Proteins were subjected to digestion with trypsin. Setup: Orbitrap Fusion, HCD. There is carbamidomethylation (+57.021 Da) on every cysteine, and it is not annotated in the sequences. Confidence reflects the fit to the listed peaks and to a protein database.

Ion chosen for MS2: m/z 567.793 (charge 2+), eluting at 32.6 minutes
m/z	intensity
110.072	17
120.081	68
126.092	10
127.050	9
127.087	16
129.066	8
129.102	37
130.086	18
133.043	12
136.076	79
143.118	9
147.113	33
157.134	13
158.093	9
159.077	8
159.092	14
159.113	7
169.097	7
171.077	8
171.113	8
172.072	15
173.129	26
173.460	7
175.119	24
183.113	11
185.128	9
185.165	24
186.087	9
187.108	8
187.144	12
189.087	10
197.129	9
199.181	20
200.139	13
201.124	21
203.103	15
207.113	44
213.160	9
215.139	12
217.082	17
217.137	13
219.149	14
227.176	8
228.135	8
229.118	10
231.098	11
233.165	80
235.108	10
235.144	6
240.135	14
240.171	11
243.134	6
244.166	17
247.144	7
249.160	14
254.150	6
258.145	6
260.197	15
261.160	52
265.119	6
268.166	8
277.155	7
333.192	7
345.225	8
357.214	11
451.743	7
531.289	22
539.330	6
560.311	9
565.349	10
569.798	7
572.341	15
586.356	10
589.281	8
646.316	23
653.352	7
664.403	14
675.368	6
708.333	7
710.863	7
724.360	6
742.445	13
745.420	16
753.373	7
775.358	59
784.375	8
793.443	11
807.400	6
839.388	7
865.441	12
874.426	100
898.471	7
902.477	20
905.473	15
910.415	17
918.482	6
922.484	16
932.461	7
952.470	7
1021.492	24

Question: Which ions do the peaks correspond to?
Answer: 175.12 y1 +R, 345.23 y3 +GI, 531.29 y5 +GE, 646.32 y6 +D, 775.36 y7 +E, 874.43 y8 +V, 1021.49 y9 +F, 261.16 b2 +LF, 158.09 y1-17, 233.17 a2, 120.08 F immonium

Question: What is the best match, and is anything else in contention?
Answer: LFVEDGEGIR
Reliability: 99%

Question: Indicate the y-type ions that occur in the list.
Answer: y1, y3, y5, y6, y7, y8 and y9.